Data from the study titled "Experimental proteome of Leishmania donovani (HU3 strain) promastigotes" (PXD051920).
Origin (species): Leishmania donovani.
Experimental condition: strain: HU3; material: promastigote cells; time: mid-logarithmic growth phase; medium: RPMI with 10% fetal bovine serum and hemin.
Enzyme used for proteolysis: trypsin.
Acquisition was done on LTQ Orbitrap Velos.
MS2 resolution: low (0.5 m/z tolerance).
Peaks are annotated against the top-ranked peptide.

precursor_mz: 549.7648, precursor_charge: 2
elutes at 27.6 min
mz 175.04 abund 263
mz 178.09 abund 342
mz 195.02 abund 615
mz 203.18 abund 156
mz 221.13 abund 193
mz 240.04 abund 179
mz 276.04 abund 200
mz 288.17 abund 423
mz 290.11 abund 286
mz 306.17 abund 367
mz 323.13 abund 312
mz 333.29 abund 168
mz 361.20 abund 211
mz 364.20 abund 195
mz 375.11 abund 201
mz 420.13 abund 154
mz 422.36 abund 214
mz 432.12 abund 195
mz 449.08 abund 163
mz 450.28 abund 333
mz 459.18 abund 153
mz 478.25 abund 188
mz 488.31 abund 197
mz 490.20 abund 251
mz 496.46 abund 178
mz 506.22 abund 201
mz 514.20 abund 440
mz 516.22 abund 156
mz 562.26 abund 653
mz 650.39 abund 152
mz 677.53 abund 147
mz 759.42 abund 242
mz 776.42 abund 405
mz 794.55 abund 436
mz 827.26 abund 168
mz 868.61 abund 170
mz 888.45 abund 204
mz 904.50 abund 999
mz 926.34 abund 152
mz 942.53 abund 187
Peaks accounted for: 175.04 [y1 +R]; 449.08 [y4 +GGC(cam)]; 562.26 [y5 +I]; 677.53 [y6 +D]; 776.42 [y7 +V]; 904.50 [y8 +Q]; 195.02 [b2 +GH]; 323.13 [b3 +Q]; 422.36 [b4 +V]; 650.39 [b6 +DI]; 375.11 [y3-NH3]; 432.12 [y4-NH3]; 759.42 [y7-NH3]; 306.17 [b3-NH3]
Call: GHQVDIGGC(cam)R
Match probability: 99%
Modifications: carbamidomethylation on C9 | Elemental formula: C43H71N17O15S | Mass error: +10.4 ppm | Share of listed intensity explained: 45% | Source protein: Cytoplasmic translation machinery associated protein, putative (CGC20_30670, A0A3S5H6H9) | Neutral mass: 1097.515 Da | Order not fixed by the main ion series: G1-H2, G7-C9